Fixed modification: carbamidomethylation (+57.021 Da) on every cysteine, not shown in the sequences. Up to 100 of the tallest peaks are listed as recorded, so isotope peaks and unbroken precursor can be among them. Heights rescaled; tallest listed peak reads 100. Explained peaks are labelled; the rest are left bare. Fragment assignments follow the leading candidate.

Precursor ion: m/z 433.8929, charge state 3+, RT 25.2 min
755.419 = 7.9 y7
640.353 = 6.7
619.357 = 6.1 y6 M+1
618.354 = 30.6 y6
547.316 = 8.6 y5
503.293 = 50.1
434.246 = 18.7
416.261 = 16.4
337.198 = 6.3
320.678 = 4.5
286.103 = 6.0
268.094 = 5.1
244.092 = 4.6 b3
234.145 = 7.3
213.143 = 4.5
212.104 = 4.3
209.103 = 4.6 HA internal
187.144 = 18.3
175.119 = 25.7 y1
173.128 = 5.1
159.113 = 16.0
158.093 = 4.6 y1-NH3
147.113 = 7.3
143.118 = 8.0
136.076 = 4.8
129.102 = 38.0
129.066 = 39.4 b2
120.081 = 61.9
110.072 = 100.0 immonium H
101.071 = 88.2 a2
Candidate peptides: {"GADTSLHAITGTR": "confident, 99%"}
Mass error: -0.8 ppm; Observed mass: 1298.657 Da

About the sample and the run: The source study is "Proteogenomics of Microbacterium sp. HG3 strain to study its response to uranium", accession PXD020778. The sample was prepared from Microbacterium sp. Conditions of this sample: strain: HG3. The protease here was trypsin. Measurements were performed with Q Exactive HF as the instrument.